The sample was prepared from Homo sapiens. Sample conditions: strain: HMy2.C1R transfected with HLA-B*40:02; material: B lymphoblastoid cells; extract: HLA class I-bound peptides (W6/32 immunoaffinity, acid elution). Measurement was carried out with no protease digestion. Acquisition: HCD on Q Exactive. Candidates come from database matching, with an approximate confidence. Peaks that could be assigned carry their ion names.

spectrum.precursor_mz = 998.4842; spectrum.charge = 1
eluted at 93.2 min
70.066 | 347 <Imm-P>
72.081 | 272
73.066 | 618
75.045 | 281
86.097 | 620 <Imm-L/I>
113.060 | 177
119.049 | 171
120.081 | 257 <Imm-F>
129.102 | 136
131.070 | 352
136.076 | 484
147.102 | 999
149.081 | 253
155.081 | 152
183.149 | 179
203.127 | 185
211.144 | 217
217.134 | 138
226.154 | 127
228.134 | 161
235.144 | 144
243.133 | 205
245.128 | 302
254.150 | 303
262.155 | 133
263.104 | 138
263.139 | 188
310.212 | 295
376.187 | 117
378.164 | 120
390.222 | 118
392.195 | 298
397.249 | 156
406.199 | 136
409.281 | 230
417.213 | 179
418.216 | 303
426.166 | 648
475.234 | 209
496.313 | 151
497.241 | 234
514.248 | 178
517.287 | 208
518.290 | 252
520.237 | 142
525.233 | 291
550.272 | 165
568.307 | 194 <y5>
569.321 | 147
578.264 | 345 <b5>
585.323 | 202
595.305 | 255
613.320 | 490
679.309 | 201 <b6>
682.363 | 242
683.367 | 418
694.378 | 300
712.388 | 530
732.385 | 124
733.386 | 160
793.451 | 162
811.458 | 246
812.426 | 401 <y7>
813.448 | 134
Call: GEPFFTTSL (prob. 90%)
PTMs: none; Molecular formula: C47H67N9O15; Calculated monoisotopic mass: 997.4757 Da; Share of listed intensity explained: 14%; Bonds covered: 4 of 8; Protein match: Protein arginine N-methyltransferase 7 (PRMT7, Q9NVM4); Protein positions: 477-485; Observed mass: 997.477 Da; Order taken from the database: G1-E2, P3-F4, T7-L9